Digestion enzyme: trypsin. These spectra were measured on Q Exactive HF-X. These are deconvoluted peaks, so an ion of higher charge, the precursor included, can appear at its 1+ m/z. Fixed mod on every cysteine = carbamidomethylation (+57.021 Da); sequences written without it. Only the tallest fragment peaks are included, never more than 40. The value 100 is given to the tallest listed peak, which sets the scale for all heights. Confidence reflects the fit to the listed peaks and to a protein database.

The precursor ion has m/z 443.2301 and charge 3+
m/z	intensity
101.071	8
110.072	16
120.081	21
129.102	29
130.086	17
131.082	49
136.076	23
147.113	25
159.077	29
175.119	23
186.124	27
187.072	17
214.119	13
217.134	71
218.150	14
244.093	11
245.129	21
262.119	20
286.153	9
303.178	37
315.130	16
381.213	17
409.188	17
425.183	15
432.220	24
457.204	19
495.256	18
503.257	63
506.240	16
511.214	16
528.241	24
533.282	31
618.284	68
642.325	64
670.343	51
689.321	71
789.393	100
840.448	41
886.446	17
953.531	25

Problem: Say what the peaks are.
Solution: immonium H = 110.072; immonium F = 120.081; a2 = 131.082; b2 = 159.077; y1 = 175.119; y4 = 533.282; y5 = 670.343; y7 = 840.448; y8 = 953.531

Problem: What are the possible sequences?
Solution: SATDIGLHFNPR [confident]

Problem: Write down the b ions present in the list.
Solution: b2.

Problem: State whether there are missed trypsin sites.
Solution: The peptide contains none.

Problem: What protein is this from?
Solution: Galectin (XELAEV_18023717mg, A0A974HPT7), residues 113 to 124 (other genes whose proteins hold it: 1).

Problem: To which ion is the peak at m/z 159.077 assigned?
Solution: Ion: b2. m/z: 159.077. Corresponds to the first 2 residues (SA), charge 1+.